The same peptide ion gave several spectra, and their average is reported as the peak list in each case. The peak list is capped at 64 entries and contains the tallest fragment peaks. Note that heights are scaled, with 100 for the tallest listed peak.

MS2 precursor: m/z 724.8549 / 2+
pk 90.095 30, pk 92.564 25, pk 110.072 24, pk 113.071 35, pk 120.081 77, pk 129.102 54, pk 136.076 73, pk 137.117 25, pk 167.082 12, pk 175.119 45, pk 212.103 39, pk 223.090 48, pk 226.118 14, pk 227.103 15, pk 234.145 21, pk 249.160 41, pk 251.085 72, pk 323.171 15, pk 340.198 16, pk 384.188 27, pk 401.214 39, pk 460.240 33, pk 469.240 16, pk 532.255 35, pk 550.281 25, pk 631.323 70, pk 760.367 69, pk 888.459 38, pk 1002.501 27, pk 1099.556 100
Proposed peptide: FCVPNKEVMPER - 0.99
Modified residues: none
Intensity explained: 65%
Bonds covered: 9 of 11
From protein: S-ribosylhomocysteine lyase (luxS, P45578)
Protein positions: 40-51
Taxon: Escherichia coli
Stretches of unproven order: F1-C2, P10-E11
Peak identities: 120.081 imm. F | 175.119 y1 | 212.103 int. PN | 223.090 a2 | 227.103 int. PE | 251.085 b2 | 340.198 int. PNK | 384.188 y3-NH3 | 401.214 y3 | 469.240 int. PNKE | 532.255 y4 | 550.281 y9^2 | 631.323 y5 | 760.367 y6 | 888.459 y7 | 1002.501 y8 | 1099.556 y9

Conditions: The sample was prepared from Escherichia coli. Fragmentation was carried out by HCD.